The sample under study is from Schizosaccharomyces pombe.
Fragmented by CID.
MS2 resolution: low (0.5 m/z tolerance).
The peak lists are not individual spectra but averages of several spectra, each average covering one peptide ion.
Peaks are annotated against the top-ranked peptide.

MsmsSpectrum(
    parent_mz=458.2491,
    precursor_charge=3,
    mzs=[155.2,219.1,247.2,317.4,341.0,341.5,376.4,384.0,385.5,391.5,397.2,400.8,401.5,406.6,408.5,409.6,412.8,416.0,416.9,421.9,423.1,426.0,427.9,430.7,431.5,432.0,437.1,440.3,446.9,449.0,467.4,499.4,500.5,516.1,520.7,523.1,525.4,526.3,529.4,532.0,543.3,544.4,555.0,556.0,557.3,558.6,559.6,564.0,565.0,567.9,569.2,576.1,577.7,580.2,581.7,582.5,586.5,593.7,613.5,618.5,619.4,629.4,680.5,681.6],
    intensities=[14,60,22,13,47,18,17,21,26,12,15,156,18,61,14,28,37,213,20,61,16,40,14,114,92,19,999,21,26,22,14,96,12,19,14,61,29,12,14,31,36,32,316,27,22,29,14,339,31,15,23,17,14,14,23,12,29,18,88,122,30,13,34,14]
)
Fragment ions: a(2) = 219.1 | b(2) = 247.2 | b(7)++ = 416.0 | y(8)++ = 426.0 | y(9)++ = 499.4 | b(4) = 523.1 | y(5)-H2O = 525.4 | y(5)-H2O isotope = 526.3 | y(5) = 543.3 | y(10)-H2O++ = 555.0 | b(10)++ = 557.3 | y(10)++ = 564.0 | y(11)++ = 613.5 | y(6) = 680.5 | y(6) isotope = 681.6
ID: M(ox)VEM(ox)GIHILGIK - 0.99
Modifications: oxidation on M1 and oxidation on M4
Calculated mass: 1371.7254 Da
Matched intensity: 36%
Backbone bonds with an ion: 7 of 11
Protein: Pyruvate carboxylase (pyr1, Q9UUE1)
Stretches of unproven order: G5-I6, I8-G10, I11-K12